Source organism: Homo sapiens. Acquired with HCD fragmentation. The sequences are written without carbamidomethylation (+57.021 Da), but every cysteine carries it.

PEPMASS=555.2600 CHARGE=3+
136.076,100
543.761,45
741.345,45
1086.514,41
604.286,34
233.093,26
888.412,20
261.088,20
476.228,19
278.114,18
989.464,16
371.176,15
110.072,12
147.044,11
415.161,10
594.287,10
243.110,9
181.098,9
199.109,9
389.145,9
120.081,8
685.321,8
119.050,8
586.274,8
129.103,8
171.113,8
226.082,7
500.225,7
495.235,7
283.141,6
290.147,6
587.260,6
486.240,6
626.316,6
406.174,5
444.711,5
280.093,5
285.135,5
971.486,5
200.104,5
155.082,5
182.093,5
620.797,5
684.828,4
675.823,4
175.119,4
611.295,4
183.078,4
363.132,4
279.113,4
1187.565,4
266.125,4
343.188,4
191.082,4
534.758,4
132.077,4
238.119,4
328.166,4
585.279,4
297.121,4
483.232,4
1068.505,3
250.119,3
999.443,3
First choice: YNQATPTFHQWRD
Estimated confidence: 0.99
Mods: none; Molecular formula: C75H102N22O22; Intensity explained: 77%; Backbone bonds with an ion: 10 of 12; Protein match: Ena/VASP-like protein (EVL, Q9UI08); Protein's organism: Homo sapiens; Neutral mass: 1662.758 Da
Ion assignments: 290.147 y2; 476.228 y3; 604.286 y4; 741.345 y5; 371.176 y5²⁺; 888.412 y6; 444.711 y6²⁺; 989.464 y7; 495.235 y7²⁺; 1086.514 y8; 543.761 y8²⁺; 1187.565 y9; 594.287 y9²⁺; 278.114 b2; 406.174 b3; 586.274 y4-H2O; 587.260 y4-NH3; 1068.505 y8-H2O; 534.758 y8-H2O²⁺; 585.279 y9-H2O²⁺; 620.797 y10-H2O²⁺; 684.828 y11-H2O²⁺; 685.321 y11-NH3²⁺; 261.088 b2-NH3; 389.145 b3-NH3; 250.119 a2; 171.113 int TP-CO; 181.098 int TP-H2O; 199.109 int TP; 200.104 int QA; 243.110 int NQ; 266.125 int HQ; 285.135 int FH; 343.188 int WR; 611.295 int PTFHQ; 110.072 immonium H; 120.081 immonium F; 136.076 immonium Y